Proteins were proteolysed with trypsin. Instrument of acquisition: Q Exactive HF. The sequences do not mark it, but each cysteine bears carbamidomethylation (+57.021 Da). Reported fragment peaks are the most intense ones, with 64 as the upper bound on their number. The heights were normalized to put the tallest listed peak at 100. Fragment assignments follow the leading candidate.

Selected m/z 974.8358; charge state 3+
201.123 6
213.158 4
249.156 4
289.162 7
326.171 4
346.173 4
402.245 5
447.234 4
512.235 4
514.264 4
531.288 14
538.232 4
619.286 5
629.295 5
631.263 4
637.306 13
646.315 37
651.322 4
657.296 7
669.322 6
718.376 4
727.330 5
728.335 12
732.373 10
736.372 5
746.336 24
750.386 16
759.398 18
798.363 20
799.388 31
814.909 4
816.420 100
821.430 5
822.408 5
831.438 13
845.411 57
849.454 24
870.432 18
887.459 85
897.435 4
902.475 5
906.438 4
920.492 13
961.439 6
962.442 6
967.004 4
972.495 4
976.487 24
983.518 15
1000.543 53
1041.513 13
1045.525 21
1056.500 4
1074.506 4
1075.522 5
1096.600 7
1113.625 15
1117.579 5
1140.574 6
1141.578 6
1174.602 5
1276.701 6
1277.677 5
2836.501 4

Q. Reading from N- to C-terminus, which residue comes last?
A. Residue: arginine (R).

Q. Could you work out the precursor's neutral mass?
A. Taking the proton mass 1.00728 off the m/z and then multiplying by 3 gives 2921.486 Da.

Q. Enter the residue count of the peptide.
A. 27 residues in total.

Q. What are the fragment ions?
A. 816.420 y7 | 887.459 y8 | 1000.543 y9 | 646.315 y5 | 799.388 y7-NH3 | 849.454 b7 | 870.432 y8-NH3 | 759.398 y6 | 750.386 b6 | 983.518 y9-NH3 | 1113.625 y10 | 531.288 y4 | 831.438 b7-H2O | 637.306 b5 | 920.492 b8 | 732.373 b6-H2O | 1096.600 y10-NH3 | 289.162 y2 | 201.123 int(VT) | 402.245 y3 | 1174.602 b12-H2O | 619.286 b5-H2O | 629.295 y5-NH3 | 1117.579 b11-H2O | 902.475 b8-H2O | 538.232 int(TYCL) | 326.171 int(PLD) | 514.264 y4-NH3 | 213.158 b2

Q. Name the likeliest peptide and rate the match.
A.
  IVTYCLVAGGTGPLDEYLIAGIDEINR, near certain, 99%

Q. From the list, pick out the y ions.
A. y2, y3, y4, y5, y6, y7, y8, y9 and y10.